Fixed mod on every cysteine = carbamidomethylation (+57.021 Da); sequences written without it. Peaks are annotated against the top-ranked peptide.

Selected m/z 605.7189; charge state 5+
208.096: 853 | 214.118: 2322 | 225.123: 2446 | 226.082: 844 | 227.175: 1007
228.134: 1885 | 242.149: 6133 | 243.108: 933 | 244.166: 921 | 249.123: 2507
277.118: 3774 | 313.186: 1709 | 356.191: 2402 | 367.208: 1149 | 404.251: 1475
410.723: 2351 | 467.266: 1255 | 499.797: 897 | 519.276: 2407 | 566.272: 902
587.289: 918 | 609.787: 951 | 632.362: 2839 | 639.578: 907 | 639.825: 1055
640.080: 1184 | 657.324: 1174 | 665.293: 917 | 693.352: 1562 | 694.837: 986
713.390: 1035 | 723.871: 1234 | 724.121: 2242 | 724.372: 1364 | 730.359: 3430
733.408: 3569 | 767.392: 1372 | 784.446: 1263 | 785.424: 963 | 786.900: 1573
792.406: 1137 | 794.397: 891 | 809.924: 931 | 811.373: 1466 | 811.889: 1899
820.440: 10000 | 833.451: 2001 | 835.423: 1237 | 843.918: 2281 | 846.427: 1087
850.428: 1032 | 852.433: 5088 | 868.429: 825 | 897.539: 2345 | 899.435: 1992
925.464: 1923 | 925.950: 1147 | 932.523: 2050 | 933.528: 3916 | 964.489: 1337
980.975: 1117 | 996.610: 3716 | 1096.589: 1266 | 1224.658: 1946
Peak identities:
b2-17: 225.123
internal LL: 227.175
internal NI: 228.134
b2: 242.149
internal QN: 243.108
b3: 356.191
y6(2+): 367.208
y3: 404.251
y7(2+): 410.723
y8(2+): 467.266
y4: 519.276
y5: 632.362
y6: 733.408
y15(2+): 809.924
y7: 820.440
b16(2+): 843.918
y24(3+): 852.433
y8: 933.528
b19(2+): 964.489
y9: 1096.589
y11: 1224.658
Candidate: IQNIGEQGHMALLGHSLGAYISTLDKEK picked at isotope +1 [0.90]
PTMs: none
Bond coverage: 13 of 27
Protein's organism: Homo sapiens

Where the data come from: Origin (species): Homo sapiens. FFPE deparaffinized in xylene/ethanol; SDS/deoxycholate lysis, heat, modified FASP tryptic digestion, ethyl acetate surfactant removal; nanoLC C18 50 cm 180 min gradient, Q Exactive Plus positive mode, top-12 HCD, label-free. The proteins were cleaved with trypsin. Method used for fragmentation: HCD.